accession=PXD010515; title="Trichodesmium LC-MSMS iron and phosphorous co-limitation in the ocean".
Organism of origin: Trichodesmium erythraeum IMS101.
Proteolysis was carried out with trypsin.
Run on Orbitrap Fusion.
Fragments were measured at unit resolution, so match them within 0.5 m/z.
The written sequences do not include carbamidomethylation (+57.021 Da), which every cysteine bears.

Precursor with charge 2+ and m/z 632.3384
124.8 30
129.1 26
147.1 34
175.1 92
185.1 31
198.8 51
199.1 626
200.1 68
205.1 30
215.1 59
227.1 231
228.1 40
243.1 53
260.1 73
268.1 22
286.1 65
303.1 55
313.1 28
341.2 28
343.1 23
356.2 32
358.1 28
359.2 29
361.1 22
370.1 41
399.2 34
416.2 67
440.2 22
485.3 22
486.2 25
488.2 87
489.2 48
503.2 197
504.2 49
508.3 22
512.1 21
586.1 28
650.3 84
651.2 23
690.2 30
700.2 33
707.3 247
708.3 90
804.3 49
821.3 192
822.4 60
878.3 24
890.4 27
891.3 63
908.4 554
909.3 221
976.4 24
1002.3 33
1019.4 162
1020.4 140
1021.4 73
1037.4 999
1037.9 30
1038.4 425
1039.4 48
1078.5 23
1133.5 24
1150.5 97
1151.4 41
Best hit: IIESNGFSIQR
Conf.: 99%
Lower-ranked matches: none
Modified residues: none; Theoretical neutral mass: 1262.6619 Da; Error: +0.3 ppm; Bond coverage: 10 of 10; Species: Trichodesmium erythraeum; Observed mass: 1262.662 Da
Peak identities:
124.8 30 ?
129.1 26 ?
147.1 34 ?
175.1 92 y1
185.1 31 ?
198.8 51 ?
199.1 626 a2
200.1 68 ?
205.1 30 ?
215.1 59 ?
227.1 231 b2
228.1 40 ?
243.1 53 ?
260.1 73 ?
268.1 22 ?
286.1 65 y2-NH3
303.1 55 y2
313.1 28 ?
341.2 28 ?
343.1 23 ?
356.2 32 b3
358.1 28 ?
359.2 29 ?
361.1 22 ?
370.1 41 ?
399.2 34 y3-NH3
416.2 67 y3
440.2 22 ?
485.3 22 y4-H2O
486.2 25 y4-NH3
488.2 87 ?
489.2 48 ?
503.2 197 y4
504.2 49 y4 13C
508.3 22 ?
512.1 21 ?
586.1 28 ?
650.3 84 y5
651.2 23 y5 13C
690.2 30 y6-NH3
700.2 33 ?
707.3 247 y6
708.3 90 y6 13C
804.3 49 y7-NH3
821.3 192 y7
822.4 60 y7 13C
878.3 24 ?
890.4 27 y8-H2O
891.3 63 y8-NH3
908.4 554 y8
909.3 221 y8 13C
976.4 24 ?
1002.3 33 ?
1019.4 162 y9-H2O
1020.4 140 ?
1021.4 73 ?
1037.4 999 y9
1037.9 30 ?
1038.4 425 ?
1039.4 48 ?
1078.5 23 ?
1133.5 24 y10-NH3
1150.5 97 y10
1151.4 41 y10 13C